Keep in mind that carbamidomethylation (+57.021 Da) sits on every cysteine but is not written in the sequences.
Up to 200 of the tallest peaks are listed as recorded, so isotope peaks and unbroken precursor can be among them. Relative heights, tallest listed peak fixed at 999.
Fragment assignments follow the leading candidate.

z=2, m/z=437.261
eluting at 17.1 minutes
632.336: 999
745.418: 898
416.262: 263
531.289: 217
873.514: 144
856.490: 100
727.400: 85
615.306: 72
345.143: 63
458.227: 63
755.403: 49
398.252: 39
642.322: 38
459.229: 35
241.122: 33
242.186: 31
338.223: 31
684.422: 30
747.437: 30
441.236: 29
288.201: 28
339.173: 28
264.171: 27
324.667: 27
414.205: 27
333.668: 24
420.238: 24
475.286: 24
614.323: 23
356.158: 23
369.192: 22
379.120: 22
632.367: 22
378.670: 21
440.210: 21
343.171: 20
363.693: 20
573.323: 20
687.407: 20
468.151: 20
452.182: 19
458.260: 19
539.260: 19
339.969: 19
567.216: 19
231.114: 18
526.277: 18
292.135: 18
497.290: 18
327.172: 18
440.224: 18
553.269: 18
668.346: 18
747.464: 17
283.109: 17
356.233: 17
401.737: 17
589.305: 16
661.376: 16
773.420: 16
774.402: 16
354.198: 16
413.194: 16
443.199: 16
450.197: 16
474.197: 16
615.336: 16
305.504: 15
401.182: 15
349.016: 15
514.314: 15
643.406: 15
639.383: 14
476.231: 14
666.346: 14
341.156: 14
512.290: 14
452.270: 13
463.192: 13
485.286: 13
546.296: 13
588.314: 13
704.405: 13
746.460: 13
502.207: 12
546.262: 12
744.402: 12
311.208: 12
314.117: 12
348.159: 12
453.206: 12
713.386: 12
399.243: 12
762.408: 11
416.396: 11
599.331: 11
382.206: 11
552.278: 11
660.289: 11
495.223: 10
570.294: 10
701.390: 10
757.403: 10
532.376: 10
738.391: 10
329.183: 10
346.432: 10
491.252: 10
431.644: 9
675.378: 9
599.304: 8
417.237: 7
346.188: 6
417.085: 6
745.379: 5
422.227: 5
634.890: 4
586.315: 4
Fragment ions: y2 +IR = 288.201, y3 +Q = 416.262, y4 +D = 531.289, y5 +T = 632.336, y6 +L = 745.418, b2 +KL = 242.186, b4 +TD = 458.260, b5 +Q = 586.315, y3-H2O = 398.252, y5-H2O = 614.323, y5-NH3 = 615.306, b4-NH3 = 441.236, parent = 873.514, TDQ internal = 345.143, LTDQ internal = 458.227, LTDQ internal M+1 = 459.229
Interpretation: KLTDQIR (firm)
Modifications: none; Monoisotopic mass: 872.5080 Da; Cleavages seen: 5 of 6; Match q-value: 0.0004; Taxon: Caulobacter vibrioides

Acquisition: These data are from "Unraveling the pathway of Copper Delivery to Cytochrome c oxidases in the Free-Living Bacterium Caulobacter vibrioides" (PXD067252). The biological source of the sample is Caulobacter vibrioides NA1000. Sample conditions: strain: NA1000; material: whole cells. Peptides were produced with trypsin as the protease. The instrument used was timsTOF Pro.